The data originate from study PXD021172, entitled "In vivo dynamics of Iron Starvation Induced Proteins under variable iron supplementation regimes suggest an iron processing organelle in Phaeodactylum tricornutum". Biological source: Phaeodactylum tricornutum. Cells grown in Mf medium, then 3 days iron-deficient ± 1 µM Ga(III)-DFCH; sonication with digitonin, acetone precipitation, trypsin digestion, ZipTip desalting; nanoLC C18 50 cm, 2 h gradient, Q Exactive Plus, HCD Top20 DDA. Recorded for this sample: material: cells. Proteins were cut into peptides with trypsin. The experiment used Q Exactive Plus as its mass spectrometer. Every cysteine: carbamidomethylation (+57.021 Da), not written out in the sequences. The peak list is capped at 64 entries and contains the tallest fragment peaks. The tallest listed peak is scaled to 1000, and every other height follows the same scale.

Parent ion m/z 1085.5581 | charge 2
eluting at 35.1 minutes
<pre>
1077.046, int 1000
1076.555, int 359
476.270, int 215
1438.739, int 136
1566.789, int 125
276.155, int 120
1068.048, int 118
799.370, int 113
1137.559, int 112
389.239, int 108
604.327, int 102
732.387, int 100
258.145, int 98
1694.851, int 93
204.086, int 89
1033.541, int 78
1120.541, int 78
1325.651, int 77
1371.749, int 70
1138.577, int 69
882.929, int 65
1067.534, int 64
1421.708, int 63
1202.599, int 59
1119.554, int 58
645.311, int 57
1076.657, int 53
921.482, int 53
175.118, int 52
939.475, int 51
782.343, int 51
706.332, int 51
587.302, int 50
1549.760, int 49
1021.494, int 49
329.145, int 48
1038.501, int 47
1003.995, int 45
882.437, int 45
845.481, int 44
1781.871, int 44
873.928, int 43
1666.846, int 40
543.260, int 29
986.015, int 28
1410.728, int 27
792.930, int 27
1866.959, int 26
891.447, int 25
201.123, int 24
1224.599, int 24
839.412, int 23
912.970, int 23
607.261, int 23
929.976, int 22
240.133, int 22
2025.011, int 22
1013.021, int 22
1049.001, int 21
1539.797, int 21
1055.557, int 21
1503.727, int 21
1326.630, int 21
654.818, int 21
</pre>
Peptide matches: {"QAEQEGRPAAVSTLQQSLEK": "near certain"}
PTMs: none; Chemical formula: C90H152N28O34; Calculated monoisotopic mass: 2169.1026 Da; Bonds covered: 13 of 19; Source protein: Heat shock protein Hsp70 (HSP70F, B7GE61); Order not fixed by the main ion series: Q1-A2, Q4-E5, G6-R7, P8-A10, E19-K20
Identified fragments: 1077.046 -> prec-NH3 2+, 1076.555 -> prec-H2O 2+, 476.270 -> y4, 1438.739 -> b14, 1566.789 -> b15, 276.155 -> y2, 799.370 -> b7, 1137.559 -> b11, 389.239 -> y3, 604.327 -> y5, 732.387 -> y6, 258.145 -> y2-H2O, 1694.851 -> b16, 1033.541 -> y9, 1120.541 -> b11-NH3, 1325.651 -> b13, 1371.749 -> y13, 882.929 -> b17-NH3 2+, 1421.708 -> b14-NH3, 1119.554 -> b11-H2O, 921.482 -> y17 2+, 939.475 -> b18-NH3 2+, 782.343 -> b7-NH3, 587.302 -> y5-NH3, 1549.760 -> b15-NH3, 329.145 -> b3, 1038.501 -> b10, 1003.995 -> b19-NH3 2+, 882.437 -> b17-H2O 2+, 845.481 -> y7, 1781.871 -> b17, 1666.846 -> a16, 986.015 -> y18 2+, 1410.728 -> a14, 792.930 -> y15 2+, 891.447 -> b17 2+, 201.123 -> int SL, 1224.599 -> b12, 839.412 -> b16-NH3 2+, 912.970 -> y17-NH3 2+, 240.133 -> int PAA, 2025.011 -> y19-NH3, 1013.021 -> y19-NH3 2+, 654.818 -> b13-NH3 2+